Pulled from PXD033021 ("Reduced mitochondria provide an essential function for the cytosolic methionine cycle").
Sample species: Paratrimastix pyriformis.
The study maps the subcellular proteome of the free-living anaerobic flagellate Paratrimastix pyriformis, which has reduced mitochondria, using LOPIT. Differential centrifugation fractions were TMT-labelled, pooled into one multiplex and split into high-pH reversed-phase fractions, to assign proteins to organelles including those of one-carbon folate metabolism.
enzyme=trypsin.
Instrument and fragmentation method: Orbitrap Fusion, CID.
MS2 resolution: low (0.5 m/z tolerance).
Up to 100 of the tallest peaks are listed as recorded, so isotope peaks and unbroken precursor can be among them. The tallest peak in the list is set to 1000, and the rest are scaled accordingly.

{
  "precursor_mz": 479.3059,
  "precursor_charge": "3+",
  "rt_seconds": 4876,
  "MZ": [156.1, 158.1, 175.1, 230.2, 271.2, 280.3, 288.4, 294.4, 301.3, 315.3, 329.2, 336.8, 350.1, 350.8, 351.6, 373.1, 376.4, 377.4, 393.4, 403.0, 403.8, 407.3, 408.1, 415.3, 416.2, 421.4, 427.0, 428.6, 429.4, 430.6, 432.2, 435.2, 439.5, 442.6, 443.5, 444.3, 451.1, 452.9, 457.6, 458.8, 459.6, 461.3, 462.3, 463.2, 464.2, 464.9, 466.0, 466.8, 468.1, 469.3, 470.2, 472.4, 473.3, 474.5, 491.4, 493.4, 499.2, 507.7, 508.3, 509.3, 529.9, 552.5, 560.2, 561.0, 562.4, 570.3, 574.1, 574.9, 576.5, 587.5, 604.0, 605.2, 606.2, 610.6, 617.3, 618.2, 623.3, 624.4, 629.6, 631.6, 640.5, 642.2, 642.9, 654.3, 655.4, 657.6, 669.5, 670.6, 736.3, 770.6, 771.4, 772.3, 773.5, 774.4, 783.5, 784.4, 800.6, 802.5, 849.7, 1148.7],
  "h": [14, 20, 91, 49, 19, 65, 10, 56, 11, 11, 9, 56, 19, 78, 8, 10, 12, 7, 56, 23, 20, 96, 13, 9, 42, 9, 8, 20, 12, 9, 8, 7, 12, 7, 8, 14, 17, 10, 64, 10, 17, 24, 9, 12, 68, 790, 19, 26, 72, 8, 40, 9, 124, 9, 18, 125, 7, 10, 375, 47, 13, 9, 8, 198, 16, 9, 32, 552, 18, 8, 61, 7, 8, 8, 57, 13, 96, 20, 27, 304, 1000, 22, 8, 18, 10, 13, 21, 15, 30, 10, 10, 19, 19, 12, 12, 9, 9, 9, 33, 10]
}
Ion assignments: 464.9 = b4 2+, 574.9 = b6 2+, 508.3 = y4, 631.6 = b7 2+, 493.4 = b5 2+, 473.3 = p-H2O 3+, 623.3 = y5, 407.3 = b3 2+, 175.1 = y1, 350.8 = b2 2+, 294.4 = b1 2+, 509.3 = y4 M+1, 736.3 = y6, 624.4 = y5 M+1, 158.1 = y1-NH3
Shortlist:
1) [TMT6plex]-K[TMT6plex]LIDGYIR, very strong, 99%
Error: -0.4 ppm
Explained intensity: 50%
Backbone bonds with an ion: 7 of 7
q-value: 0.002
Source protein: Actin binding protein (PAPYR_10646, A0ABQ8U8B9)
Residues: 153-160
Species: Paratrimastix pyriformis
Order not shown by the fragments: none